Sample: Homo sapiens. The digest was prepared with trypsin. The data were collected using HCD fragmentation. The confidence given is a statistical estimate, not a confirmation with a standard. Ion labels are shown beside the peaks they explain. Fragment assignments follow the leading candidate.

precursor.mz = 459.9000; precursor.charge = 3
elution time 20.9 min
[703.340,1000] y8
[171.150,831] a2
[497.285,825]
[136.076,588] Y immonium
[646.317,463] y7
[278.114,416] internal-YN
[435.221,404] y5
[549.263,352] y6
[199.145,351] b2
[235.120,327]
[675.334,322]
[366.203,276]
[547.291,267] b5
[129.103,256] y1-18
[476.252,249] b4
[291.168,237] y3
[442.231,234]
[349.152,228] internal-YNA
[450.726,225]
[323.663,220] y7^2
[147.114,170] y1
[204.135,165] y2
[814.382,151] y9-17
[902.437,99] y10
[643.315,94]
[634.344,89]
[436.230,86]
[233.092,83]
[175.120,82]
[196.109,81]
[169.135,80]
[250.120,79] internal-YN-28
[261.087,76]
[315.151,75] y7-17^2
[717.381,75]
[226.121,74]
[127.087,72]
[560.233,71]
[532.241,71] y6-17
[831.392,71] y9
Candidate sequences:
- VVYNAQGPNGSSGK | firm, 99%
Formula: C58H92N18O21; Theoretical neutral mass: 1376.6684 Da; Precursor mass error: +7.1 ppm; Explained intensity: 68%; Protein match: Ras-related protein Rab-27B (RAB27B, O00194); Protein positions: 51-64; Measured neutral mass: 1376.678 Da; Order not shown by the fragments: Y3-N4, G10-S11